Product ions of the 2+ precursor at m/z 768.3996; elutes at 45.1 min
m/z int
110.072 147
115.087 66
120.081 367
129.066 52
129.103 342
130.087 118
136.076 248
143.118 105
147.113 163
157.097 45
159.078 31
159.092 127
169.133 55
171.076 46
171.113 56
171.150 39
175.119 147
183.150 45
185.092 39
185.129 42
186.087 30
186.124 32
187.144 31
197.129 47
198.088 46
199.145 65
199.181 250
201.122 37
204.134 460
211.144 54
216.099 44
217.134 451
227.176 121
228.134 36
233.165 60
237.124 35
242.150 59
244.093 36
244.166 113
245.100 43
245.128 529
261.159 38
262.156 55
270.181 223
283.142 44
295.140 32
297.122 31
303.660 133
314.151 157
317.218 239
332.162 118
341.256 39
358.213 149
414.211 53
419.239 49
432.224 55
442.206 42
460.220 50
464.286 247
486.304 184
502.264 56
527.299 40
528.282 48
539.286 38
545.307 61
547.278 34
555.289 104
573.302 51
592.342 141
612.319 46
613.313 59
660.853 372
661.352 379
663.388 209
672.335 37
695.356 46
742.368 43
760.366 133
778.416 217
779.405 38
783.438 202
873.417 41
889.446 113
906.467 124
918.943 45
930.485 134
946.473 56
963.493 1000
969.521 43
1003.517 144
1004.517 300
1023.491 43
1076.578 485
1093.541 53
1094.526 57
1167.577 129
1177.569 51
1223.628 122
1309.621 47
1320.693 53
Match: AGSPFLGQDAGAFLGK [very strong, 99%]
Mods: none
Error: +4.3 ppm
Intensity explained: 63%
Bond coverage: 13 of 15
Neutral mass: 1534.785 Da
Order not shown by the fragments: A1-G2, G11-A12
Explained peaks:
120.081,immonium F
129.066,b2
129.103,y1-H2O
130.087,y1-NH3
143.118,LG-CO internal
147.113,y1
157.097,SP-CO internal
171.113,LG internal
185.092,SP internal
186.087,GQ internal
186.124,y2-H2O
198.088,b3-H2O
204.134,y2
216.099,b3
217.134,PF-CO internal
233.165,FL-CO internal
244.093,QD internal
245.128,PF internal
261.159,FL internal
295.140,b4-H2O
314.151,SPF-H2O internal
317.218,y3
332.162,SPF internal
358.213,PFL internal
432.224,a5
442.206,b5-H2O
460.220,b5
464.286,y4
545.307,a6
555.289,b6-H2O
573.302,b6
592.342,y6
612.319,y12(2+)
660.853,y13(2+)
661.352,y13(2+) M+1
663.388,y7
695.356,y14-H2O(2+)
778.416,y8
873.417,b9
889.446,y9-NH3
906.467,y9
946.473,y10-NH3
963.493,y10
1076.578,y11
1223.628,y12
1320.693,y13

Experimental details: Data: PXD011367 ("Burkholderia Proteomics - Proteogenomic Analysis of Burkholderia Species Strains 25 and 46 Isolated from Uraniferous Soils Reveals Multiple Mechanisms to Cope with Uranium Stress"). This one is from Burkholderia sp. H5.7(2011). The peptides come from proteins digested with trypsin. Measured on Q Exactive.